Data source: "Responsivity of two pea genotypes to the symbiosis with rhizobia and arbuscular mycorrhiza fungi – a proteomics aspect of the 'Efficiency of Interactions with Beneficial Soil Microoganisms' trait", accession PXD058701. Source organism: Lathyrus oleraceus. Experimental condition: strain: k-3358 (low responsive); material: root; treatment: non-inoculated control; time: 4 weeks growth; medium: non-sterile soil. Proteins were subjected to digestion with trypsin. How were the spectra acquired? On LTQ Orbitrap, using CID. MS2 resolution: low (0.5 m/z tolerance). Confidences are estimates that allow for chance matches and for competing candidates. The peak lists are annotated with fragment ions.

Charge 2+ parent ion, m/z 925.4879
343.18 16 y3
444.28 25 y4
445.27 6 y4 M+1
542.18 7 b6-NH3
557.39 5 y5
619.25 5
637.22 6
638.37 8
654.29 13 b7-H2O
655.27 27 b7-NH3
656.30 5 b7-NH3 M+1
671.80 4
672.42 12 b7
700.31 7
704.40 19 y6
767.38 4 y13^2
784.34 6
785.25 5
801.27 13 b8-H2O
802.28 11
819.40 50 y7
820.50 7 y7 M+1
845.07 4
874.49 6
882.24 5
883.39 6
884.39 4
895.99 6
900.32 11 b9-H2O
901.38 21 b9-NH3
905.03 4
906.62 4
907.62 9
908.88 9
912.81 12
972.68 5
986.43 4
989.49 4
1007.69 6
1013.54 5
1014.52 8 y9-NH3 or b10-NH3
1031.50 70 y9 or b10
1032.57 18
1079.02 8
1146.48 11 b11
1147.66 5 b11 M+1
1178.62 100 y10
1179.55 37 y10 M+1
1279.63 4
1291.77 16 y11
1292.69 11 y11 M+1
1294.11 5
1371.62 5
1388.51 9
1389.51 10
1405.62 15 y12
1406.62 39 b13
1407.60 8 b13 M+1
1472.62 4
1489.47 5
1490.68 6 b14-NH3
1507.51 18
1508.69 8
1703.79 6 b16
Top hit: SGGDQNLFVLDFITPVK
Confidence in the match: very high, 99%
Molecular formula: C85H132N20O26
Precursor error: -0.5 ppm
Bonds covered: 10 of 16
Neutral mass: 1848.961 Da